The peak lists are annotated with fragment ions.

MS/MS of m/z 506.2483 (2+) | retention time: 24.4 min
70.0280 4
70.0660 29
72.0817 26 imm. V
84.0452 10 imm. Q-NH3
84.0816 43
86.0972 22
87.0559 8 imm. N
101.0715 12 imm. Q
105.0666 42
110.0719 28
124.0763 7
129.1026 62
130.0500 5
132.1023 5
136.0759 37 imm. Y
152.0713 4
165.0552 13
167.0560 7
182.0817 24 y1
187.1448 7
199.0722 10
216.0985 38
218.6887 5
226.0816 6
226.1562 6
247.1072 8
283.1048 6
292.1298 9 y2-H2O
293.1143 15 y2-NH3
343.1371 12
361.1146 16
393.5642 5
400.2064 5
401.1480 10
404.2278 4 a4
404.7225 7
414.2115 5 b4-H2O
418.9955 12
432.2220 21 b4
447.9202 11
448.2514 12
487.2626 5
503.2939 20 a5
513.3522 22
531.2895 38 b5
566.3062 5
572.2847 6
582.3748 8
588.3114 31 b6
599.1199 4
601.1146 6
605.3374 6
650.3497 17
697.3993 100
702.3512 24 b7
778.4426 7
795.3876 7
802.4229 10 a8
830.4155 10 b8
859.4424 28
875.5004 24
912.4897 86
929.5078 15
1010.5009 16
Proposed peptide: RSSTVGNQY
Confidence: 0.99
Other possibilities: none found
Modified residues: none | Molecular formula: C41H66N14O16 | Calculated monoisotopic mass: 1010.4781 Da | Mass error: +3.9 ppm | Explained intensity: 27% | Backbone bonds with an ion: 5 of 8 | Protein: Spermatogenesis-associated protein 17 (SPATA17, Q96L03) | Species: Homo sapiens | Neutral mass: 1010.482 Da | Residues whose order the peaks leave open: R1-T4

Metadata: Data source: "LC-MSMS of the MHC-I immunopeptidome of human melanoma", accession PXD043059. Species of origin: Homo sapiens. The sample: extract: MHC class I immunoprecipitated peptides. Digestion: none; peptides measured without protease treatment. These spectra were measured on orbitrap.